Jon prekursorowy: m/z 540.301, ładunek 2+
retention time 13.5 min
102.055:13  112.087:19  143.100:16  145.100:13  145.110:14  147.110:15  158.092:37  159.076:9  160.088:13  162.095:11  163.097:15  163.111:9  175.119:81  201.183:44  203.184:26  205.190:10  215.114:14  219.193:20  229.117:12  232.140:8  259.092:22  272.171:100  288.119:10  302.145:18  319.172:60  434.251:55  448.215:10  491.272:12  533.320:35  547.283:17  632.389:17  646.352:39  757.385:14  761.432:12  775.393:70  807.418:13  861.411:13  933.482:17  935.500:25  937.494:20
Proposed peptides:
1. [iTRAQ8plex]-EVVESGR | confident, 99%
Elemental formula: C38[13C]7H78N13[15N]O16 | Bonds covered: 6 of 6 | Organism: Microcystis aeruginosa | Precursor neutral mass: 1078.587 Da
Marked peaks:
102.055  E immonium
112.087  R-NH3 immonium
158.092  y1-NH3
175.119  y1
215.114  y2-NH3
229.117  internal VE
232.140  y2
302.145  y3-NH3
319.172  y3
434.251  b1
448.215  y4
533.320  b2
547.283  y5
632.389  b3
646.352  y6
761.432  b4

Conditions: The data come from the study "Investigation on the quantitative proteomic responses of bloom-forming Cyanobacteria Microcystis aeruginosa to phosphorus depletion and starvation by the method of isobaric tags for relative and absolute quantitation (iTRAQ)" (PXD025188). The sample material stems from Microcystis aeruginosa. Sample details: strain: FACHB-905; material: cells; medium: BG-11 with varied phosphorus; time: 7 days; mixed conditions: phosphorus 5.4 mg/L (2 replicates), 0.054 mg/L (3 replicates), 0 mg/L (3 replicates); fraction: SCX fraction 6. The enzyme used for digestion was trypsin. Fragmentation was carried out by HCD, with Q Exactive HF as the instrument.